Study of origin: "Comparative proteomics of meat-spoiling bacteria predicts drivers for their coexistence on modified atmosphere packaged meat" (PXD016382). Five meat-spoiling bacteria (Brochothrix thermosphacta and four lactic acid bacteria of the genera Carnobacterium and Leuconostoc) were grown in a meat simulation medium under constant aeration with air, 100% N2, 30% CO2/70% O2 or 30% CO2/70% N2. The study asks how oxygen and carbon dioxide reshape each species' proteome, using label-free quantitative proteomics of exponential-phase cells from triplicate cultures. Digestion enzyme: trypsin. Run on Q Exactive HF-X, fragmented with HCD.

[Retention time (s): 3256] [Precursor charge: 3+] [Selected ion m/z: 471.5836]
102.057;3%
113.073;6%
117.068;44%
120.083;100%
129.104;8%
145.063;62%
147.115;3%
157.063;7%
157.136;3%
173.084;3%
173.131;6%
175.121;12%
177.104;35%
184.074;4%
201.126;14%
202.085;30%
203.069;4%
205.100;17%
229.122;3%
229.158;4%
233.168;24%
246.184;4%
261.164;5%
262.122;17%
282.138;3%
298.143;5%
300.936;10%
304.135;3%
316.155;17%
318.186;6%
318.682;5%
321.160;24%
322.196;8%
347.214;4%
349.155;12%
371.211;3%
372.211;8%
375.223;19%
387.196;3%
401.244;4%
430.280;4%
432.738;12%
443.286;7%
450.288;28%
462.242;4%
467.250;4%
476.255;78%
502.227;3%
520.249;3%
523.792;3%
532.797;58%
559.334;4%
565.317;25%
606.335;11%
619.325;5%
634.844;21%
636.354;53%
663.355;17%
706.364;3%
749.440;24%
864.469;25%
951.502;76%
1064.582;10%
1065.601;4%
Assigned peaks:
| m/z | ion |
|---|---|
| 175.121 | y1 +R |
| 322.196 | y2 +F |
| 450.288 | y3 +K |
| 565.317 | y4 +D |
| 636.354 | y5 +A |
| 318.682 | y5²⁺ |
| 749.440 | y6 +I |
| 375.223 | y6²⁺ |
| 864.469 | y7 +D |
| 432.738 | y7²⁺ |
| 951.502 | y8 +S |
| 476.255 | y8²⁺ |
| 1064.582 | y9 +I |
| 532.797 | y9²⁺ |
| 606.335 | y10²⁺ +F |
| 634.844 | y11²⁺ +G |
| 663.355 | y12²⁺ +G |
| 145.063 | b2 +SG |
| 202.085 | b3 +G |
| 349.155 | b4 +F |
| 462.242 | b5 +I |
| 619.325 | y5-NH3 |
| 467.250 | y8-H2O²⁺ |
| 523.792 | y9-H2O²⁺ |
| 184.074 | b3-H2O |
| 117.068 | a2 |
| 321.160 | a4 |
| 173.131 | internal IS-CO |
| 177.104 | internal GF-CO |
| 201.126 | internal IS |
| 203.069 | internal SD |
| 205.100 | internal GF |
| 229.122 | internal DI |
| 233.168 | internal FI-CO |
| 261.164 | internal FI |
| 262.122 | internal GGF |
| 298.143 | internal ISD-H2O |
| 316.155 | internal ISD |
| 318.186 | internal GFI |
| 120.083 | F immonium |
Proposed peptide: SGGFISDIADKFR
Chance of being right: 0.99
Could also be: none found
Monoisotopic mass: 1411.7096 Da
Error: +13.7 ppm
Bond coverage: 12 of 12
Specificity: one end was not made by the enzyme